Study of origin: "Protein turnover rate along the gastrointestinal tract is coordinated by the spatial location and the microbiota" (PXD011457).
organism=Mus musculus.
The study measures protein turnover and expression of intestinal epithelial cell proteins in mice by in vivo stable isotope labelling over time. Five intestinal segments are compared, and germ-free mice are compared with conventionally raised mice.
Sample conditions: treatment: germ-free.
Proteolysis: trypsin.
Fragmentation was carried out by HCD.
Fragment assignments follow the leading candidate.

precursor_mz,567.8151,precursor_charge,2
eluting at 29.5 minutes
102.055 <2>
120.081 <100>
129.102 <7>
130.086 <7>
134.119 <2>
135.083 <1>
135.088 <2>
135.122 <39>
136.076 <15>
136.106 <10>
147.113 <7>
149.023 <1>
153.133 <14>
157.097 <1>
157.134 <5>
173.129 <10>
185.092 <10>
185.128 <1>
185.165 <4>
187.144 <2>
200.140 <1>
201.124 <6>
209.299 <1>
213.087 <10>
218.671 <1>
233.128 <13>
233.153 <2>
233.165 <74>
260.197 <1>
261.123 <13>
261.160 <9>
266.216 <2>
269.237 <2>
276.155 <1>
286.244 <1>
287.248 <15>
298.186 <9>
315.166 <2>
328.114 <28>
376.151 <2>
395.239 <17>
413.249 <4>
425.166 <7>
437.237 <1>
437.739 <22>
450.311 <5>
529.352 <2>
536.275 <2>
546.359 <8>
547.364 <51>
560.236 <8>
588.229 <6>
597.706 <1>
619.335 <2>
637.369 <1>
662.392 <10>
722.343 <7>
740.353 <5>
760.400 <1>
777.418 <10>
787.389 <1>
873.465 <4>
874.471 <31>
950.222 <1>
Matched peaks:
mz,ion
153.133,y1
287.248,y2
450.311,y3
547.364,y4
662.392,y5
777.418,y6
874.471,y7
437.739,y7^2
261.160,b2
135.122,y1-H2O
136.106,y1-NH3
269.237,y2-H2O
529.352,y4-H2O
233.165,a2
185.092,internal PD-CO
213.087,internal PD
233.128,internal PY-CO
261.123,internal PY
298.186,internal YK[Label:13C(6)]
328.114,internal PDD
376.151,internal DPY
395.239,internal PYK[Label:13C(6)]
425.166,internal PDDP
588.229,internal PDDPY
722.343,internal PDDPYK[Label:13C(6)]
120.081,imm(F)
136.076,imm(Y)
Putative peptide: LFPDDPYK[Label:13C(6)]K[Label:13C(6)]
Confidence: very high, 99%
PTMs: a heavy SILAC label on K8 and a heavy SILAC label on K9 | Monoisotopic mass: 1133.6160 Da | Precursor error: -0.3 ppm | Matched intensity: 82% | Bond coverage: 7 of 8 | Source protein: Glutathione S-transferase omega-1 (Gsto1, O09131) | Organism: Mus musculus | Measured neutral mass: 1133.616 Da | Order taken from the database: L1-F2